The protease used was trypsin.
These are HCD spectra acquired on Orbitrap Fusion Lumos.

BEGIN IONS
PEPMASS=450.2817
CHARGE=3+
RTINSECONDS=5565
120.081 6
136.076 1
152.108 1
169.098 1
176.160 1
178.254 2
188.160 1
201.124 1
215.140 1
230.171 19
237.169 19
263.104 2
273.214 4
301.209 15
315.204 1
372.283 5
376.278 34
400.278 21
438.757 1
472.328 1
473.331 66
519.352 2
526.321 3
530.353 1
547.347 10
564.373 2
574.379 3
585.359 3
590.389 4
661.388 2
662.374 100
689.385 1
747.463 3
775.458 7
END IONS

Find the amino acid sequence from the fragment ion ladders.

In neutral form, the 3+ precursor at m/z 450.2817 has a mass of 1347.823 Da.

Reading the y ions from the C-terminus, with water plus a proton (19.018) as the start:
y1 376.278: +357.260 = K(+229.16)
y2 473.331: +97.053 = P
y3 574.379: +101.048 = T
Step from the final y ion to the whole peptide (MH+): 774.45 = an unresolved gap

For the b series, read from the N-terminus and start from a proton (1.007):
b1 301.209: +300.202 = A with the terminal +229.16
b2 400.278: +99.069 = V
b3 547.347: +147.069 = F
b4 662.374: +115.027 = D
b5 775.458: +113.084 = L/I
Mass difference, last b ion to MH+ minus H2O: 555.36 = an unresolved gap

It matches [TMT6plex]-AVFDITPK[TMT6plex], which is 1347.817 Da by calculation. Telling L from I takes more than these masses.

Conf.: 99%
Peak annotations:
ion	m/z
Imm-F	120.08
IT internal	215.14
cleaved tag	230.17
y2++	237.17
FD internal	263.10
a1	273.21
b1	301.21
a2	372.28
y1	376.28
b2	400.28
y2	473.33
a3	519.35
b3	547.35
y3	574.38
b4	662.37
a5	747.46
b5	775.46